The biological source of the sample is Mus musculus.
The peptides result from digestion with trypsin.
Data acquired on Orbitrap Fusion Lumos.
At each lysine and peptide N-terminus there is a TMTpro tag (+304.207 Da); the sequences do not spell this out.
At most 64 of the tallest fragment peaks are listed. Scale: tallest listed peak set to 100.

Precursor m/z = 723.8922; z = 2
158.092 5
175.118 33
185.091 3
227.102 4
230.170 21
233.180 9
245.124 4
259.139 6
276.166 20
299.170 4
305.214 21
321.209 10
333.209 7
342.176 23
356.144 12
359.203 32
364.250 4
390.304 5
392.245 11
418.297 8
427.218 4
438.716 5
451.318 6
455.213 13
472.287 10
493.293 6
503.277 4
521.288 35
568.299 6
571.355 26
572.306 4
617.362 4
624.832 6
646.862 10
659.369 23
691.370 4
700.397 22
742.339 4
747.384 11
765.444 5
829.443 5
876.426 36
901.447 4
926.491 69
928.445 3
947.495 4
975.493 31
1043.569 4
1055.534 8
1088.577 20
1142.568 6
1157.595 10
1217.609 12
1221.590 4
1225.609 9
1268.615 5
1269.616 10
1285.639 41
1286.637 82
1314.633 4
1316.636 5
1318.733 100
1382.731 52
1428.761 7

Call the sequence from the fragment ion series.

Neutral mass 1445.770 Da (precursor m/z 723.8922, 2+).

Series: y; read from: C-terminus; start: water plus a proton (19.018):
y1 175.118: +156.100 = R
y3 359.203: +184.085 = maybe P + S; order not shown
y4 472.287: +113.084 = L/I
y5 571.355: +99.068 = V
y6 700.397: +129.042 = E
y7 829.443: +129.046 = E
y8 926.491: +97.048 = P
y9 1055.534: +129.043 = E
From the end of the y ladder to the whole peptide (MH+): 391.24 = S with the terminal +304.21

b ions, from the N-terminus, starting at a proton (1.007):
b1 392.245: +391.238 = S with the terminal +304.21
b2 521.288: +129.043 = E
b4 747.384: +226.096 = maybe E + P; order not shown
b5 876.426: +129.042 = E
b6 975.493: +99.067 = V
b7 1088.577: +113.084 = L/I
Step from the final b ion to the whole peptide (MH+ - H2O): 340.19 = residues not identified by this step

Partial sequence: SEPEEVL<gap 184.085>R. L stands for leucine or isoleucine, which have the same mass.

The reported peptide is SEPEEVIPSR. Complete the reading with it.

184.085 Da is PS, whose residues add up to 184.085.
Peptide mass: 1445.769 Da (calculated).

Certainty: near certain, 99%
Fragment ions: 175.118 y1, 359.203 y3, 472.287 y4, 571.355 y5, 700.397 y6, 829.443 y7, 926.491 y8, 1055.534 y9, 392.245 b1, 521.288 b2, 747.384 b4, 876.426 b5, 975.493 b6, 1088.577 b7, 158.092 y1-NH3, 245.124 y2-NH3, 342.176 y3-NH3, 503.277 b2-H2O, 364.250 a1, 493.293 a2, 947.495 a6, 185.091 int. PS, 227.102 int. EP, 356.144 int. EPE, 455.213 int. PEEV, 568.299 int. PEEVI, 305.214 whole tag